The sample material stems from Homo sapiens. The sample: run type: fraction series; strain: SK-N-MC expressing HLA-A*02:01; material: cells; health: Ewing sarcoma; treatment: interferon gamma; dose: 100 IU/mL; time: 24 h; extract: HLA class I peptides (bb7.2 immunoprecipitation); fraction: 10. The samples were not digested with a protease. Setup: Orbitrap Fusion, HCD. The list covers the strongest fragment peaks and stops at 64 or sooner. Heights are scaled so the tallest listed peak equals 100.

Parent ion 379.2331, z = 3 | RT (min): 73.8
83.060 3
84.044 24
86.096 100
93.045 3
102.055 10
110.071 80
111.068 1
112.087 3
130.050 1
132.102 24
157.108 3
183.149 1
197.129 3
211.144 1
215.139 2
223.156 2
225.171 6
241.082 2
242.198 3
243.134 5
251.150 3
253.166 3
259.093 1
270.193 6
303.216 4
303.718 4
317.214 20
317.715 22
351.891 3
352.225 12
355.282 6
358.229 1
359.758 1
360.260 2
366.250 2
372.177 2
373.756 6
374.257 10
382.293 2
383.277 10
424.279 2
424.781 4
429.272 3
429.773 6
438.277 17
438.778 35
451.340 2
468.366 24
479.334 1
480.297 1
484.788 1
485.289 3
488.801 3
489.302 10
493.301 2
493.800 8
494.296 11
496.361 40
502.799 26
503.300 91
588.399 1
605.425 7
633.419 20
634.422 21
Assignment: RLLLHLEEL
P(correct): 80%
Competing matches: LRLLHIEEL (prob. 15%)
Precursor neutral mass: 1134.677 Da
Peak annotations (top candidate): 84.044 [imm E-H2O], 86.096 [imm L/I], 102.055 [imm E], 110.071 [imm H], 112.087 [imm R-NH3], 132.102 [y1], 223.156 [internal LH-CO], 241.082 [internal EE-H2O], 242.198 [a2], 243.134 [y2-H2O], 251.150 [internal LH], 253.166 [b2-NH3], 259.093 [internal EE], 270.193 [b2], 317.214 [b5(2+)], 355.282 [a3], 366.250 [b3-NH3], 372.177 [y3-H2O], 373.756 [b6(2+)], 383.277 [b3], 429.272 [b7-H2O(2+)], 438.277 [b7(2+)], 468.366 [a4], 479.334 [b4-NH3], 496.361 [b4], 502.799 [b8(2+)], 605.425 [a5], 633.419 [b5]